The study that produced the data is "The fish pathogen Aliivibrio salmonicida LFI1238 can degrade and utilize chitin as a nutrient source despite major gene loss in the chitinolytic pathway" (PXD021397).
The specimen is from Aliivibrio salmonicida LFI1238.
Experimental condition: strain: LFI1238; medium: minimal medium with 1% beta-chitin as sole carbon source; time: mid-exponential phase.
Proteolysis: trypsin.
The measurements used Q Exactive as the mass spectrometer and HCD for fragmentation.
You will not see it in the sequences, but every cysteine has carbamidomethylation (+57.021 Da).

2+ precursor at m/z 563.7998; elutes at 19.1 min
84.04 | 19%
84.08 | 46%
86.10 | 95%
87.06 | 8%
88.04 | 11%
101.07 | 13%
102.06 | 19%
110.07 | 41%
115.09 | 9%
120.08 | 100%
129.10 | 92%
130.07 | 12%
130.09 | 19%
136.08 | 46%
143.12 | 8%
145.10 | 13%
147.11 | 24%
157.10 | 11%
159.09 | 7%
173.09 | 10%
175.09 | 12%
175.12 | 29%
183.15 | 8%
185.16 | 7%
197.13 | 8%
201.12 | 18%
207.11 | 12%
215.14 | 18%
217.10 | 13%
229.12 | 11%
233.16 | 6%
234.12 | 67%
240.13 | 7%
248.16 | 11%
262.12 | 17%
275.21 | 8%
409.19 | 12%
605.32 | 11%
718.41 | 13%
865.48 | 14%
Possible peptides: {"NFFLSNEKK": "near certain"}
Modifications: none; Elemental formula: C52H79N13O15; Precursor error: +2.8 ppm; Share of listed intensity explained: 64%; Bonds covered: 5 of 8; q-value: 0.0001; Precursor neutral mass: 1125.585 Da
Peaks accounted for: imm(E-H2O) 84.04, imm(K-NH3) 84.08, imm(L/I) 86.10, a1 87.06, imm(E) 102.06, imm(F) 120.08, y1-H2O 129.10, y1-NH3 130.09, y1 147.11, internal LS 201.12, a2 234.12, b2 262.12, y2 275.21, b3 409.19, y5 605.32, y6 718.41, y7 865.48